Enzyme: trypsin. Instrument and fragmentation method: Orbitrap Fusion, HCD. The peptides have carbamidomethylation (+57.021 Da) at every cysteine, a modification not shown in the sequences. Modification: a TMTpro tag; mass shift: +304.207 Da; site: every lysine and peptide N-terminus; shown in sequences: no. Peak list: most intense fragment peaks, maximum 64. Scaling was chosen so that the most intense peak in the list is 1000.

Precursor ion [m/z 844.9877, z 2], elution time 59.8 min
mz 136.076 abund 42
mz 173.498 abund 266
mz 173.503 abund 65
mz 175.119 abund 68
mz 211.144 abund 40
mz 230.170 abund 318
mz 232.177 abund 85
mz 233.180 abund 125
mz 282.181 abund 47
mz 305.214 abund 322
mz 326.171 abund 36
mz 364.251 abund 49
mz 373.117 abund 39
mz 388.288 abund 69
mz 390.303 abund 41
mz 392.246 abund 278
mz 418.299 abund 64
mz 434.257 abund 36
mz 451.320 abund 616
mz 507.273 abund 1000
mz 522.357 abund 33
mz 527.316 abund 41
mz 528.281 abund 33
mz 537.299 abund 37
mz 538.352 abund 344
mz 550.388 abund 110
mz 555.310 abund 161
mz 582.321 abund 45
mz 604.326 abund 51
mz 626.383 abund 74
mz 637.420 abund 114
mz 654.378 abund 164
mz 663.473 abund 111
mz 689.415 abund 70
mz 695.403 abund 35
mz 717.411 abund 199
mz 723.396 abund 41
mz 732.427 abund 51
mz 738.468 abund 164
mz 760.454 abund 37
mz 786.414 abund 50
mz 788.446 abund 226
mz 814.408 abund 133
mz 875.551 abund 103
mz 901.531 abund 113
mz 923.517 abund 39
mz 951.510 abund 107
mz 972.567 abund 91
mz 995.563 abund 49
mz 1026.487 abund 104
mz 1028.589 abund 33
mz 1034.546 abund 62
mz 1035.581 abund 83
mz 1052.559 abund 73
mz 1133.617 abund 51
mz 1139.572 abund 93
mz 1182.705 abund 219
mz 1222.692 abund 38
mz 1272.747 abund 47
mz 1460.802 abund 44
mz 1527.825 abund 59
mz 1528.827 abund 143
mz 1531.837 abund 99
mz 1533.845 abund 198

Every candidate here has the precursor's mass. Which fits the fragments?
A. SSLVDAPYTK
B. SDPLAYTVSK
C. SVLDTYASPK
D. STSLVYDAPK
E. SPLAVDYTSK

It's B: SDPLAYTVSK.

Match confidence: confident, 99%
Matched peaks: 136.076 (immonium Y); 211.144 (int PL); 282.181 (int PLA); 305.214 (tag ion); 326.171 (int DPL); 364.251 (a1); 392.246 (b1); 451.320 (y1); 507.273 (b2); 538.352 (y2); 604.326 (b3); 637.420 (y3); 689.415 (a4); 717.411 (b4); 738.468 (y4); 760.454 (a5); 788.446 (b5); 901.531 (y5); 923.517 (a6); 951.510 (b6); 972.567 (y6); 1034.546 (b7-H2O); 1052.559 (b7); 1133.617 (b8-H2O); 1182.705 (y8)